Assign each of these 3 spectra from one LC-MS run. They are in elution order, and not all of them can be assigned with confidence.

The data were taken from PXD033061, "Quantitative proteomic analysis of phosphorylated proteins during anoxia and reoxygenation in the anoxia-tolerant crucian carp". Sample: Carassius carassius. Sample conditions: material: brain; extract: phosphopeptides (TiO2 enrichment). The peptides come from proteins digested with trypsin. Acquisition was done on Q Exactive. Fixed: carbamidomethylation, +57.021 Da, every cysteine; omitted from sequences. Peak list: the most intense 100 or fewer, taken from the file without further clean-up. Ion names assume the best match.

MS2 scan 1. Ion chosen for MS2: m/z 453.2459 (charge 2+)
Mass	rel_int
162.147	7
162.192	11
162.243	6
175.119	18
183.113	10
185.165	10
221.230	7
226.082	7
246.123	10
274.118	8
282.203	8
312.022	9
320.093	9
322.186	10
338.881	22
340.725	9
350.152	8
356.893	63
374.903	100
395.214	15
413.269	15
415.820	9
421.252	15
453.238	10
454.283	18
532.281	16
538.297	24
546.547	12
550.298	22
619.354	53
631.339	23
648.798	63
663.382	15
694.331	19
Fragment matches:
| m/z | ion |
|---|---|
| 175.119 | y1 |
| 322.186 | y2 |
| 421.252 | y3 |
| 550.298 | y4 |
| 663.382 | y5 |
| 226.082 | b2-NH3 |
Proposed sequence: QNLEVFR 0.95
Modifications: none; Elemental formula: C40H64N12O12; Calculated monoisotopic mass: 904.4767 Da; Backbone bonds with an ion: 5 of 6; From protein: RNA-binding protein 5 (rbm5, A0A6P6PLZ5)

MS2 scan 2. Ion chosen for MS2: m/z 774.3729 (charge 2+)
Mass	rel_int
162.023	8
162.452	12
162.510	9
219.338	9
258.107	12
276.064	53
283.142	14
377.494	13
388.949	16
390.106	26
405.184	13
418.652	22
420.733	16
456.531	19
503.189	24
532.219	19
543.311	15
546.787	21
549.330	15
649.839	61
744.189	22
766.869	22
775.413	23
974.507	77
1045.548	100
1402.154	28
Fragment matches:
| m/z | ion |
|---|---|
| 974.507 | y8 |
| 1045.548 | y9 |
| 276.064 | b2 |
| 390.106 | b3 |
| 503.189 | b4 |
| 532.219 | y4-NH3 |
Proposed sequence: DCNLAAQLLQCNK 0.70

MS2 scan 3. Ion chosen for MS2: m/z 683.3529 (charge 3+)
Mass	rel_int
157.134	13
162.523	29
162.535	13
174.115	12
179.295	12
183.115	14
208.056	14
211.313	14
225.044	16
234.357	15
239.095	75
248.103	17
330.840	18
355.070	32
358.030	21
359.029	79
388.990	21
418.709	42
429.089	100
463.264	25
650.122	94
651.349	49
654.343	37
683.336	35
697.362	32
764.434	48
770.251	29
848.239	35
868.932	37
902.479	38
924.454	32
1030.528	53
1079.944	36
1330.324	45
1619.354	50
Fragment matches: no assignments
Proposed sequence: no confident match